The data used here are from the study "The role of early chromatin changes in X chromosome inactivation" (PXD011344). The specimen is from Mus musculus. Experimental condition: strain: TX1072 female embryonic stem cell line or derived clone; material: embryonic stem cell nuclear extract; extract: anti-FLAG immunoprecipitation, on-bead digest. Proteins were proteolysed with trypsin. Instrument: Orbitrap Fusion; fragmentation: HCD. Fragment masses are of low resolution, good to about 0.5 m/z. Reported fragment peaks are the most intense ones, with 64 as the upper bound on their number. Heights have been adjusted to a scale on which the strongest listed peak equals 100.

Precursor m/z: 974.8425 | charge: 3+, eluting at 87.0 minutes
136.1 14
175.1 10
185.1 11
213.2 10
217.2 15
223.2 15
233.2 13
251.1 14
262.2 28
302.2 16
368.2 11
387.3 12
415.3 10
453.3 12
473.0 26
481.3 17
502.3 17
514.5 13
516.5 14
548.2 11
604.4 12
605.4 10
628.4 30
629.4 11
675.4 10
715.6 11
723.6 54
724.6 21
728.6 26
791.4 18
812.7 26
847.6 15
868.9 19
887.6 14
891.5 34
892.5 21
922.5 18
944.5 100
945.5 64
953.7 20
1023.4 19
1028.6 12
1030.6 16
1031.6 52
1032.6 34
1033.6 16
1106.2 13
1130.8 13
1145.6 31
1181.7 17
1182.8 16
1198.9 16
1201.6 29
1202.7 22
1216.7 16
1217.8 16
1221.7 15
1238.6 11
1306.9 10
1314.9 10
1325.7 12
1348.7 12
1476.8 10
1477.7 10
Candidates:
  AAGPAIPSHLLSTPYPFGLSPGSVVQDSR selected as M+1, 80%
  AAGPAIPSHLLSTPYPFGLSPGSVVQ[Deamidated]DSR, 5%
The extra dalton could be deamidation or an isotope peak.
Source protein: Genetic suppressor element 1 (Gse1, Q3U3C9)
Location: 167-195
Species: Mus musculus
Neutral mass: 2921.506 Da (M+1 peak)
Ions assigned (first sequence): 136.1: imm(Y) | 175.1: y1+ | 262.2: y2+ | 368.2: b5+ | 473.0: y9++ | 481.3: b6+ | 516.5: y10++ | 604.4: y5+ | 723.6: y14++ | 847.6: y8+ | 944.5: y9+ | 945.5: y9+ 13C | 1028.6: b11+ | 1031.6: y10+ | 1032.6: y10+ 13C | 1201.6: y12+ | 1202.7: y12+ 13C | 1216.7: b13+ | 1348.7: y13+ | 1476.8: b15+ | 1477.7: b15+ 13C